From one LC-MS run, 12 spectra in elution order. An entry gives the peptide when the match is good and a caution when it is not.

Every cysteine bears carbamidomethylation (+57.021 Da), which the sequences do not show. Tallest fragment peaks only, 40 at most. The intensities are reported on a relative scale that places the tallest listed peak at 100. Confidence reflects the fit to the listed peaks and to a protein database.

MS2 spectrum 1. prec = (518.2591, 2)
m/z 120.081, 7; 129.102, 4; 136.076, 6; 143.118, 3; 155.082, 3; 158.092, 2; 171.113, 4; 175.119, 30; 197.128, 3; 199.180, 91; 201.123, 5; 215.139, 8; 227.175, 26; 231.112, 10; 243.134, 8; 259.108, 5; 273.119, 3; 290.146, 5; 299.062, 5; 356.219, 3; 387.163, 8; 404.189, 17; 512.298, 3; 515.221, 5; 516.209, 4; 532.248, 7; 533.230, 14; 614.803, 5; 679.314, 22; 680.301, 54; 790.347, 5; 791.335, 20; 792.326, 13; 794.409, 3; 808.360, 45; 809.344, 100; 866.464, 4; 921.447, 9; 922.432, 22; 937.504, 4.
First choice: LLEFQ[+0.9840]NDR
Conf.: 95%
Modified residues: deamidation on Q5
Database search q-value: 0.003
Observed mass: 1034.504 Da
Residues the ladder does not order: none
Assigned peaks:
m/z 120.081, 7 [immonium F]; 129.102, 4 [?]; 136.076, 6 [?]; 143.118, 3 [?]; 155.082, 3 [?]; 158.092, 2 [y(1)-NH3]; 171.113, 4 [?]; 175.119, 30 [y(1)]; 197.128, 3 [?]; 199.180, 91 [a(2)]; 201.123, 5 [?]; 215.139, 8 [LE-CO internal]; 227.175, 26 [b(2)]; 231.112, 10 [?]; 243.134, 8 [LE internal]; 259.108, 5 [?]; 273.119, 3 [y(2)-NH3]; 290.146, 5 [y(2)]; 299.062, 5 [?]; 356.219, 3 [b(3)]; 387.163, 8 [y(3)-NH3]; 404.189, 17 [y(3)]; 512.298, 3 [?]; 515.221, 5 [y(4)-H2O]; 516.209, 4 [y(4)-NH3]; 532.248, 7 [?]; 533.230, 14 [y(4)]; 614.803, 5 [?]; 679.314, 22 [?]; 680.301, 54 [y(5)]; 790.347, 5 [?]; 791.335, 20 [y(6)-H2O]; 792.326, 13 [?]; 794.409, 3 [?]; 808.360, 45 [?]; 809.344, 100 [y(6)]; 866.464, 4 [?]; 921.447, 9 [?]; 922.432, 22 [y(7)]; 937.504, 4 [?].

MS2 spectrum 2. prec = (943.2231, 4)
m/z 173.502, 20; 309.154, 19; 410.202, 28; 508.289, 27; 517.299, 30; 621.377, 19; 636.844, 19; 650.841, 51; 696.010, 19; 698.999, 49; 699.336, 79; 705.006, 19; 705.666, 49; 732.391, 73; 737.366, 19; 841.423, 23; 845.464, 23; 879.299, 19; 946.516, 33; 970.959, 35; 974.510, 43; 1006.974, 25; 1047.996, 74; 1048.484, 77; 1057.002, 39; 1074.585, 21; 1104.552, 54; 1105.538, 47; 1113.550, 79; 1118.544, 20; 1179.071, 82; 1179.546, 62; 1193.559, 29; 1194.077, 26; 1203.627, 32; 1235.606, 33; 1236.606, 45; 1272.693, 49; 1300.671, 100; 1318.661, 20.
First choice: unassigned
Observed mass: 3768.863 Da

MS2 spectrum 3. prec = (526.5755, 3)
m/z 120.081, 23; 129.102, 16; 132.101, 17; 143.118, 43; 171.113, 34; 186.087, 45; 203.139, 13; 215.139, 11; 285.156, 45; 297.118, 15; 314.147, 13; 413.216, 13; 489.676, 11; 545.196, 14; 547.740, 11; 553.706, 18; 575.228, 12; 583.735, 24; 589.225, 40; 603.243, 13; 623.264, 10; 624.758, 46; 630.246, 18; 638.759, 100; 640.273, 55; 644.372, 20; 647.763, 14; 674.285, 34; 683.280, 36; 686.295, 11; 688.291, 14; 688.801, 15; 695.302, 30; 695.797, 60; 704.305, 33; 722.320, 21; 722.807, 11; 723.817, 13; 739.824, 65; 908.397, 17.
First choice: VAQGQGEGEVGPEVAL and a calcium ion in place of two protons (+37.947 Da), position not fixed by the fragments
Conf.: 40%
Other possibilities: other, 60%
Observed mass: 1576.705 Da
Assigned peaks:
m/z 120.081, 23 [?]; 129.102, 16 [?]; 132.101, 17 [y(1)]; 143.118, 43 [a(2)]; 171.113, 34 [b(2)]; 186.087, 45 [?]; 203.139, 13 [y(2)]; 215.139, 11 [?]; 285.156, 45 [?]; 297.118, 15 [?]; 314.147, 13 [?]; 413.216, 13 [?]; 489.676, 11 [?]; 545.196, 14 [?]; 547.740, 11 [?]; 553.706, 18 [?]; 575.228, 12 [?]; 583.735, 24 [?]; 589.225, 40 [?]; 603.243, 13 [?]; 623.264, 10 [y(6)]; 624.758, 46 [?]; 630.246, 18 [?]; 638.759, 100 [?]; 640.273, 55 [?]; 644.372, 20 [?]; 647.763, 14 [?]; 674.285, 34 [?]; 683.280, 36 [?]; 686.295, 11 [?]; 688.291, 14 [?]; 688.801, 15 [?]; 695.302, 30 [?]; 695.797, 60 [?]; 704.305, 33 [?]; 722.320, 21 [?]; 722.807, 11 [?]; 723.817, 13 [?]; 739.824, 65 [?]; 908.397, 17 [y(9)].

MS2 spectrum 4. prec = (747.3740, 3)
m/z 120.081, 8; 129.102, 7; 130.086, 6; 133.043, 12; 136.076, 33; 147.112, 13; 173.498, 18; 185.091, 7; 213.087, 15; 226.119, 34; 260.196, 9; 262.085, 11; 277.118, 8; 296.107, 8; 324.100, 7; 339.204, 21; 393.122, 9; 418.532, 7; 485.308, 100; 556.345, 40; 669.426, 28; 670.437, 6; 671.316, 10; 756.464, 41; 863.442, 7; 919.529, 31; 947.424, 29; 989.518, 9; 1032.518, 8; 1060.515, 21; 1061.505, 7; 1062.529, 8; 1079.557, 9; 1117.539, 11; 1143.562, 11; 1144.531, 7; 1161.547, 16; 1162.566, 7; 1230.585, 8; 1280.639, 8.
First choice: GN[+0.9840]DQVRFELTCYSLAPQIK
Conf.: 95%
Other possibilities: GNDQ[+0.9840]VRFELTCYSLAPQIK, 5%
Modified residues: deamidation on N2
Observed mass: 2239.100 Da
Residues the ladder does not order: G1-V5, F7-E8, P16-Q17
Assigned peaks for the first candidate:
m/z 120.081, 8 [immonium F]; 129.102, 7 [y(1)-H2O]; 130.086, 6 [y(1)-NH3]; 133.043, 12 [immonium C(cam)]; 136.076, 33 [immonium Y]; 147.112, 13 [y(1)]; 173.498, 18 [?]; 185.091, 7 [?]; 213.087, 15 [?]; 226.119, 34 [PQ internal]; 260.196, 9 [y(2)]; 262.085, 11 [TC internal]; 277.118, 8 [FE internal]; 296.107, 8 [CY-CO internal]; 324.100, 7 [CY internal]; 339.204, 21 [PQI internal]; 393.122, 9 [?]; 418.532, 7 [?]; 485.308, 100 [y(4)]; 556.345, 40 [y(5)]; 669.426, 28 [y(6)]; 670.437, 6 [?]; 671.316, 10 [b(6)]; 756.464, 41 [y(7)]; 863.442, 7 [y(14)^2+]; 919.529, 31 [y(8)]; 947.424, 29 [b(8)]; 989.518, 9 [?]; 1032.518, 8 [?]; 1060.515, 21 [b(9)]; 1061.505, 7 [?]; 1062.529, 8 [y(9)-NH3]; 1079.557, 9 [y(9)]; 1117.539, 11 [?]; 1143.562, 11 [b(10)-H2O]; 1144.531, 7 [b(10)-NH3]; 1161.547, 16 [b(10)]; 1162.566, 7 [?]; 1230.585, 8 [?]; 1280.639, 8 [?].

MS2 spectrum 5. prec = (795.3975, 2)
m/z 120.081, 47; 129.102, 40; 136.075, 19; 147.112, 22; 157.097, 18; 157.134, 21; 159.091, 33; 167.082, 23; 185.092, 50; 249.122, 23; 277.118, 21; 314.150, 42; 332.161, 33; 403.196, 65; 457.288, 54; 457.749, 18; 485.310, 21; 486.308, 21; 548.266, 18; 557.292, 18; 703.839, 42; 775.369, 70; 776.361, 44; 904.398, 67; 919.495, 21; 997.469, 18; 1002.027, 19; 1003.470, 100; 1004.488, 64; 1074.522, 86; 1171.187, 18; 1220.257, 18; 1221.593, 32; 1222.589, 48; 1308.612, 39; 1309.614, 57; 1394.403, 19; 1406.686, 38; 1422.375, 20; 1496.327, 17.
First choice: IAPSFAVESMED[-18.0106]ALK
Conf.: 75%
Other possibilities: IAPSFAVESME[-18.0106]DALK, 10%; other, 15%
Observed mass: 1588.780 Da
Assigned peaks for the first candidate:
m/z 120.081, 47 [immonium F]; 129.102, 40 [y(1)-H2O]; 136.075, 19 [?]; 147.112, 22 [y(1)]; 157.097, 18 [?]; 157.134, 21 [a(2)]; 159.091, 33 [?]; 167.082, 23 [?]; 185.092, 50 [?]; 249.122, 23 [?]; 277.118, 21 [?]; 314.150, 42 [PSF-H2O internal]; 332.161, 33 [PSF internal]; 403.196, 65 [APSF internal]; 457.288, 54 [?]; 457.749, 18 [?]; 485.310, 21 [?]; 486.308, 21 [?]; 548.266, 18 [?]; 557.292, 18 [y(5)]; 703.839, 42 [?]; 775.369, 70 [y(7)]; 776.361, 44 [?]; 904.398, 67 [y(8)]; 919.495, 21 [?]; 997.469, 18 [?]; 1002.027, 19 [?]; 1003.470, 100 [y(9)]; 1004.488, 64 [?]; 1074.522, 86 [y(10)]; 1171.187, 18 [?]; 1220.257, 18 [?]; 1221.593, 32 [y(11)]; 1222.589, 48 [y(11) isotope]; 1308.612, 39 [y(12)]; 1309.614, 57 [y(12) isotope]; 1394.403, 19 [?]; 1406.686, 38 [?]; 1422.375, 20 [?]; 1496.327, 17 [?].

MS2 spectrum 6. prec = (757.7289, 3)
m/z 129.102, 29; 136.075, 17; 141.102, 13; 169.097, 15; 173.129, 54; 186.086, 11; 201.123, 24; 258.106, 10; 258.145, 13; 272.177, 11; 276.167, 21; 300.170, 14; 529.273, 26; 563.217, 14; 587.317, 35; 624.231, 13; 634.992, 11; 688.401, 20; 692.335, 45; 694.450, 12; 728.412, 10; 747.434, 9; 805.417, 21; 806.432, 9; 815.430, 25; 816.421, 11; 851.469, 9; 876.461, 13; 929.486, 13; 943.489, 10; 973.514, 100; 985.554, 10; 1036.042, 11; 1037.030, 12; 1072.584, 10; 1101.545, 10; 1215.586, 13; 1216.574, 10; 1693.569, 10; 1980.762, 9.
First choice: SLGQWLQEEKVPAIYGVD[-18.0106]TR
Conf.: 85%
Other possibilities: other, 15%
Modified residues: dehydration on D18
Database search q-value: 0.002
Observed mass: 2270.165 Da
Residues the ladder does not order: S1-L2, W5-K10, G16-D18, T19-R20
Assigned peaks:
m/z 129.102, 29 [?]; 136.075, 17 [immonium Y]; 141.102, 13 [PA-CO internal]; 169.097, 15 [PA internal]; 173.129, 54 [a(2)]; 186.086, 11 [GQ internal]; 201.123, 24 [b(2)]; 258.106, 10 [QE internal]; 258.145, 13 [b(3)]; 272.177, 11 [WL-CO internal]; 276.167, 21 [y(2)]; 300.170, 14 [WL internal]; 529.273, 26 [y(5)]; 563.217, 14 [?]; 587.317, 35 [?]; 624.231, 13 [?]; 634.992, 11 [?]; 688.401, 20 [?]; 692.335, 45 [y(6)]; 694.450, 12 [?]; 728.412, 10 [?]; 747.434, 9 [?]; 805.417, 21 [y(7)]; 806.432, 9 [?]; 815.430, 25 [?]; 816.421, 11 [?]; 851.469, 9 [?]; 876.461, 13 [y(8)]; 929.486, 13 [?]; 943.489, 10 [y(16)^2+]; 973.514, 100 [y(9)]; 985.554, 10 [?]; 1036.042, 11 [y(18)^2+]; 1037.030, 12 [?]; 1072.584, 10 [y(10)]; 1101.545, 10 [?]; 1215.586, 13 [?]; 1216.574, 10 [?]; 1693.569, 10 [?]; 1980.762, 9 [?].

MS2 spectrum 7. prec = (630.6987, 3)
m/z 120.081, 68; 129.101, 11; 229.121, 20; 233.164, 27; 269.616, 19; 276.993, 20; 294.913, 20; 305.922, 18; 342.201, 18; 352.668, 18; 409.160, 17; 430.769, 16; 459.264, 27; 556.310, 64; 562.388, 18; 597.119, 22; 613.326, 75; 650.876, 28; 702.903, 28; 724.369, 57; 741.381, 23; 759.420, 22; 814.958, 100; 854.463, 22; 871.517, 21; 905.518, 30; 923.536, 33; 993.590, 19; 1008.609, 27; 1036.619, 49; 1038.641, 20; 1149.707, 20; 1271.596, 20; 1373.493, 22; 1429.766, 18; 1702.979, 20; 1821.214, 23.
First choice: [+27.9949]-TVLQRPLSLIQGPPGTGK
Conf.: 30%
Other possibilities: T[+27.9949]VLQRPLSLIQGPPGTGK, 5%; other, 65%
Observed mass: 1889.074 Da
Assigned peaks for the first candidate:
m/z 120.081, 68 [?]; 129.101, 11 [y(1)-H2O]; 229.121, 20 [b(2)]; 233.164, 27 [?]; 269.616, 19 [?]; 276.993, 20 [?]; 294.913, 20 [?]; 305.922, 18 [?]; 342.201, 18 [b(3)]; 352.668, 18 [?]; 409.160, 17 [?]; 430.769, 16 [?]; 459.264, 27 [y(5)]; 556.310, 64 [y(6)]; 562.388, 18 [?]; 597.119, 22 [?]; 613.326, 75 [y(7)]; 650.876, 28 [?]; 702.903, 28 [?]; 724.369, 57 [y(8)-NH3]; 741.381, 23 [y(8)]; 759.420, 22 [?]; 814.958, 100 [?]; 854.463, 22 [y(9)]; 871.517, 21 [?]; 905.518, 30 [b(8)-H2O]; 923.536, 33 [b(8)]; 993.590, 19 [?]; 1008.609, 27 [?]; 1036.619, 49 [b(9)]; 1038.641, 20 [?]; 1149.707, 20 [b(10)]; 1271.596, 20 [?]; 1373.493, 22 [?]; 1429.766, 18 [?]; 1702.979, 20 [?]; 1821.214, 23 [?].

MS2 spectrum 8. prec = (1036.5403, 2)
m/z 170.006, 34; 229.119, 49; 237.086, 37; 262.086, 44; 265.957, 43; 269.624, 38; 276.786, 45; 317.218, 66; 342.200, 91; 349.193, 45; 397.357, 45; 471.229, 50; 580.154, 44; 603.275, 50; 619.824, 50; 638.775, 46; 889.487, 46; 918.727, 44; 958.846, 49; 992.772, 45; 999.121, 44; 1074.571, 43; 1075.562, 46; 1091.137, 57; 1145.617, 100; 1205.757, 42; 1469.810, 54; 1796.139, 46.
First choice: [+27.9949]-TVLM[+15.9949]NPNIASVQTNEVGLK
Conf.: 35%
Other possibilities: other, 65%
Observed mass: 2071.066 Da
Assigned peaks:
m/z 170.006, 34 [?]; 229.119, 49 [b(2)]; 237.086, 37 [?]; 262.086, 44 [?]; 265.957, 43 [?]; 269.624, 38 [?]; 276.786, 45 [?]; 317.218, 66 [y(3)]; 342.200, 91 [b(3)]; 349.193, 45 [?]; 397.357, 45 [?]; 471.229, 50 [b(4)-H2O]; 580.154, 44 [?]; 603.275, 50 [b(5)]; 619.824, 50 [?]; 638.775, 46 [?]; 889.487, 46 [?]; 918.727, 44 [?]; 958.846, 49 [?]; 992.772, 45 [?]; 999.121, 44 [?]; 1074.571, 43 [y(10)]; 1075.562, 46 [?]; 1091.137, 57 [?]; 1145.617, 100 [y(11)]; 1205.757, 42 [?]; 1469.810, 54 [y(14)]; 1796.139, 46 [?].

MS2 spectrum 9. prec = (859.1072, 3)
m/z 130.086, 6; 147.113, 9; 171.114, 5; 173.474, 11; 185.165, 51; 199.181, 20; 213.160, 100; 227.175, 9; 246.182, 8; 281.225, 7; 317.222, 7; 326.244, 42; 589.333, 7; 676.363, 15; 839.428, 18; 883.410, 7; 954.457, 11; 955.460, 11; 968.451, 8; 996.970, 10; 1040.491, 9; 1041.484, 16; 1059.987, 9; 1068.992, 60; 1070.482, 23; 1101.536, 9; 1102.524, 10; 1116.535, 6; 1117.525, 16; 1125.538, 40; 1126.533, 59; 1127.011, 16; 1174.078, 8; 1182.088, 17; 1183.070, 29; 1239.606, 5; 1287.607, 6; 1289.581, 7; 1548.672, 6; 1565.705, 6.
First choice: VLILGSGGLSIGQAGEFDYSGSQAVK plus a sodium ion in place of a proton (+21.982 Da), site not determined
Conf.: 90%
Observed mass: 2574.300 Da
Assigned peaks:
m/z 130.086, 6 [y(1)-NH3]; 147.113, 9 [y(1)]; 171.114, 5 [LG internal]; 173.474, 11 [?]; 185.165, 51 [a(2)]; 199.181, 20 [LI-CO internal]; 213.160, 100 [b(2)]; 227.175, 9 [LI internal]; 246.182, 8 [y(2)]; 281.225, 7 [?]; 317.222, 7 [y(3)]; 326.244, 42 [b(3)]; 589.333, 7 [y(6)]; 676.363, 15 [y(7)]; 839.428, 18 [y(8)]; 883.410, 7 [y(17)^2+]; 954.457, 11 [y(9)]; 955.460, 11 [y(9) isotope]; 968.451, 8 [y(19)^2+]; 996.970, 10 [y(20)^2+]; 1040.491, 9 [y(21)^2+]; 1041.484, 16 [?]; 1059.987, 9 [y(22)-H2O^2+]; 1068.992, 60 [y(22)^2+]; 1070.482, 23 [?]; 1101.536, 9 [y(10)]; 1102.524, 10 [?]; 1116.535, 6 [y(23)-H2O^2+]; 1117.525, 16 [?]; 1125.538, 40 [y(23)^2+]; 1126.533, 59 [?]; 1127.011, 16 [?]; 1174.078, 8 [?]; 1182.088, 17 [y(24)^2+]; 1183.070, 29 [?]; 1239.606, 5 [?]; 1287.607, 6 [?]; 1289.581, 7 [?]; 1548.672, 6 [y(15)-NH3]; 1565.705, 6 [y(15)].

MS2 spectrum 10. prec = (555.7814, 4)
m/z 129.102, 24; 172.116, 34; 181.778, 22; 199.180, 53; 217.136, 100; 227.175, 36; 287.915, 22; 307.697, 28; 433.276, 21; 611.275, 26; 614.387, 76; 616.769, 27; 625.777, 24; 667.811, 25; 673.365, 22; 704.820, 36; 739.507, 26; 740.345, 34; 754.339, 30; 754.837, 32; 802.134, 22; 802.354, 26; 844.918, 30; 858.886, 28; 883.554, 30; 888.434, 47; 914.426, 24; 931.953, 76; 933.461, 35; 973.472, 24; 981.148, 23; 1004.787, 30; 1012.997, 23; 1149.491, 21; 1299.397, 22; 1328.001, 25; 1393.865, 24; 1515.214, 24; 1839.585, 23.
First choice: MLISSEDVLHSWAVPSLGLK + a calcium ion in place of two protons (+37.947 Da) (site open)
Conf.: 40%
Other possibilities: other, 60%
Observed mass: 2219.096 Da
Assigned peaks:
m/z 129.102, 24 [y(1)-H2O]; 172.116, 34 [?]; 181.778, 22 [?]; 199.180, 53 [?]; 217.136, 100 [a(2)]; 227.175, 36 [?]; 287.915, 22 [?]; 307.697, 28 [y(6)^2+]; 433.276, 21 [?]; 611.275, 26 [?]; 614.387, 76 [y(6)]; 616.769, 27 [b(11)-H2O^2+]; 625.777, 24 [b(11)^2+]; 667.811, 25 [?]; 673.365, 22 [?]; 704.820, 36 [?]; 739.507, 26 [?]; 740.345, 34 [?]; 754.339, 30 [?]; 754.837, 32 [?]; 802.134, 22 [?]; 802.354, 26 [?]; 844.918, 30 [y(15)^2+]; 858.886, 28 [?]; 883.554, 30 [?]; 888.434, 47 [y(16)^2+]; 914.426, 24 [?]; 931.953, 76 [y(17)^2+]; 933.461, 35 [?]; 973.472, 24 [?]; 981.148, 23 [?]; 1004.787, 30 [?]; 1012.997, 23 [?]; 1149.491, 21 [?]; 1299.397, 22 [?]; 1328.001, 25 [?]; 1393.865, 24 [?]; 1515.214, 24 [?]; 1839.585, 23 [?].

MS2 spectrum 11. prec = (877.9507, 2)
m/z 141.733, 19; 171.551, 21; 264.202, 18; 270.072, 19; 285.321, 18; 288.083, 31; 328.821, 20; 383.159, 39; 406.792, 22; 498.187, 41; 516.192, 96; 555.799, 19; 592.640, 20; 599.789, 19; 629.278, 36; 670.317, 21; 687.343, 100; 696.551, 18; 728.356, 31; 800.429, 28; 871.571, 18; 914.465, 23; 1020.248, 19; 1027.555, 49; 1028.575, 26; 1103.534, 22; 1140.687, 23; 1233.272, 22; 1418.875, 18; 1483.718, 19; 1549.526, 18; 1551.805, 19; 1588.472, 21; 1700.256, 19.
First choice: [+27.9949]-DGSIDLVINLPNNNTK
Conf.: 40%
Other possibilities: other, 60%
Observed mass: 1753.887 Da
Assigned peaks:
m/z 141.733, 19 [?]; 171.551, 21 [?]; 264.202, 18 [?]; 270.072, 19 [b(3)-H2O]; 285.321, 18 [?]; 288.083, 31 [b(3)]; 328.821, 20 [?]; 383.159, 39 [b(4)-H2O]; 406.792, 22 [?]; 498.187, 41 [b(5)-H2O]; 516.192, 96 [b(5)]; 555.799, 19 [?]; 592.640, 20 [?]; 599.789, 19 [?]; 629.278, 36 [b(6)]; 670.317, 21 [y(6)-NH3]; 687.343, 100 [y(6)]; 696.551, 18 [?]; 728.356, 31 [?]; 800.429, 28 [y(7)]; 871.571, 18 [?]; 914.465, 23 [y(8)]; 1020.248, 19 [?]; 1027.555, 49 [y(9)]; 1028.575, 26 [?]; 1103.534, 22 [?]; 1140.687, 23 [?]; 1233.272, 22 [?]; 1418.875, 18 [?]; 1483.718, 19 [?]; 1549.526, 18 [?]; 1551.805, 19 [?]; 1588.472, 21 [?]; 1700.256, 19 [?].

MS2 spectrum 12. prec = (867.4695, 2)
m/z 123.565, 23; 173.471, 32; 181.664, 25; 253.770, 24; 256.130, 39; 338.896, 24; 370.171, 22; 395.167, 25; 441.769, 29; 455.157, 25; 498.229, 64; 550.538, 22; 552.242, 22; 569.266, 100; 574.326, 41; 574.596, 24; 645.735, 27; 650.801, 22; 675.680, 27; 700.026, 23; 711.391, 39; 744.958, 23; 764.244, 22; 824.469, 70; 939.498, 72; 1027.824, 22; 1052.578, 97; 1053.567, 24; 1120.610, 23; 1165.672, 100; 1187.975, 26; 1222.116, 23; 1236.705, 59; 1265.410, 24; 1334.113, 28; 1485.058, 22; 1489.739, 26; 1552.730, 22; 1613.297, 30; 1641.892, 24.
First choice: [+27.9949]-NLNQALLDLHALGSAR
Conf.: 85%
Other possibilities: other, 15%
Modified residues: formylation on the N-terminus
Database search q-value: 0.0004
Observed mass: 1732.924 Da
Residues the ladder does not order: N1-L2, A11-R16
Assigned peaks:
m/z 123.565, 23 [?]; 173.471, 32 [?]; 181.664, 25 [?]; 253.770, 24 [?]; 256.130, 39 [b(2)]; 338.896, 24 [?]; 370.171, 22 [b(3)]; 395.167, 25 [?]; 441.769, 29 [?]; 455.157, 25 [?]; 498.229, 64 [b(4)]; 550.538, 22 [?]; 552.242, 22 [b(5)-NH3]; 569.266, 100 [b(5)]; 574.326, 41 [y(6)]; 574.596, 24 [?]; 645.735, 27 [?]; 650.801, 22 [?]; 675.680, 27 [?]; 700.026, 23 [?]; 711.391, 39 [y(7)]; 744.958, 23 [?]; 764.244, 22 [?]; 824.469, 70 [y(8)]; 939.498, 72 [y(9)]; 1027.824, 22 [?]; 1052.578, 97 [y(10)]; 1053.567, 24 [?]; 1120.610, 23 [?]; 1165.672, 100 [y(11)]; 1187.975, 26 [?]; 1222.116, 23 [?]; 1236.705, 59 [y(12)]; 1265.410, 24 [?]; 1334.113, 28 [?]; 1485.058, 22 [?]; 1489.739, 26 [?]; 1552.730, 22 [?]; 1613.297, 30 [?]; 1641.892, 24 [?].

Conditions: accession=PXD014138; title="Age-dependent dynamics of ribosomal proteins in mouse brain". Sample organism: Mus musculus. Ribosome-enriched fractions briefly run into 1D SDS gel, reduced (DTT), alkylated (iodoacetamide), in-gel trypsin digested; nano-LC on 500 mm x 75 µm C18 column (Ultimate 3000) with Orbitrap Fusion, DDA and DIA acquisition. Experimental condition: strain: CD-1 IGS. Proteins were cut into peptides with trypsin. Data were collected on Orbitrap Fusion.